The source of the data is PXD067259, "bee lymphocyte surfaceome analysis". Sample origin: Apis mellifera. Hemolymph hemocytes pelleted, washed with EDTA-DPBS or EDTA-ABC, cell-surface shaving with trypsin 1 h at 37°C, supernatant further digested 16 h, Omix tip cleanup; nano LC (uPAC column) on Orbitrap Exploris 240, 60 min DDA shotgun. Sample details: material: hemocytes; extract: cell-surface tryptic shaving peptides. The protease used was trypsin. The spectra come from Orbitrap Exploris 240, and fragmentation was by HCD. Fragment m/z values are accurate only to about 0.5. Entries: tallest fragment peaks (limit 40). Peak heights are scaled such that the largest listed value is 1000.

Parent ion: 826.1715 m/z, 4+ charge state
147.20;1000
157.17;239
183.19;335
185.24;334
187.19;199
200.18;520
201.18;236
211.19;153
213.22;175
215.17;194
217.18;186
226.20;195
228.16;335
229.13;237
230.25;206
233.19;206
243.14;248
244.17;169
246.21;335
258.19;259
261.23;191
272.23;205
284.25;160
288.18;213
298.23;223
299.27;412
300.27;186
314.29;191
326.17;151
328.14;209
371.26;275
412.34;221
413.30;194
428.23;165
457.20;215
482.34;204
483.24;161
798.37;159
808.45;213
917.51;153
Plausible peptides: {"AQQELSSATTEEDKAAATIAIEVSEALVQAVQ": "60%"}
Peaks accounted for: y1 (147.20), b2 (200.18), y3-18 (299.27), b2-17 (183.19), y2-18 (228.16), y2 (246.21), b4 (457.20), b3 (328.14), y4-17 (428.23), b8-17 (798.37)